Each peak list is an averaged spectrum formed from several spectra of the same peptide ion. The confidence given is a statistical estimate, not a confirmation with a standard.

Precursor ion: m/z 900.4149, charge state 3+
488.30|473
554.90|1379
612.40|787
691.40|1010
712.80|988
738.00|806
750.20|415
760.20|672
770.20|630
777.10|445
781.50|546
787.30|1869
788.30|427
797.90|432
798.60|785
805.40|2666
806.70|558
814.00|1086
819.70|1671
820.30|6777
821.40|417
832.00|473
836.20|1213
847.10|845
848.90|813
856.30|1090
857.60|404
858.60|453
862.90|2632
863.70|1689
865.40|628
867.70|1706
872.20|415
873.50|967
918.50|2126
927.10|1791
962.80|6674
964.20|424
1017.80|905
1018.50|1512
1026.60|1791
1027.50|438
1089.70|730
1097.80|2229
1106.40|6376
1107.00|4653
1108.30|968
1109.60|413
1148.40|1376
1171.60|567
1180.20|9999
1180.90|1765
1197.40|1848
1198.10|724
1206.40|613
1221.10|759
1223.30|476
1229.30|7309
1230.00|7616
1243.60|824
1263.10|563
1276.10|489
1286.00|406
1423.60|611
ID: LQVM(ox)C(cam)QAQDADTVDFAAQHEHLR (confidence 0.99)
PTMs: oxidation on M4 and carbamidomethylation on C5 | Formula: C112H175N35O39S2 | Share of listed intensity explained: 53% | Protein: Lysine--tRNA ligase, cytoplasmic (krs1, Q9UUE6)
Fragment ions: {"y5": 691.40, "y9++": 554.90, "y12 +TVD": 1423.60, "y12++": 712.80, "y13++ +D": 770.20, "y14++ +A": 805.40, "y16++ +QD": 927.10, "y17++ +A": 962.80, "y18++ +Q": 1026.60, "y19++ +C(cam)": 1106.40, "y19+++": 738.00, "y20++ +M(ox)": 1180.20, "y21++ +V": 1230.00, "y21+++": 820.30, "b4": 488.30, "b22++": 1263.10, "y7-NH3": 873.50, "y20+++ or b14-H2O++": 787.30, "y15++ or y22+++": 862.90}

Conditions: The biological material was derived from Schizosaccharomyces pombe. Dissociation method: CID. Fragment tolerance: 0.5 m/z.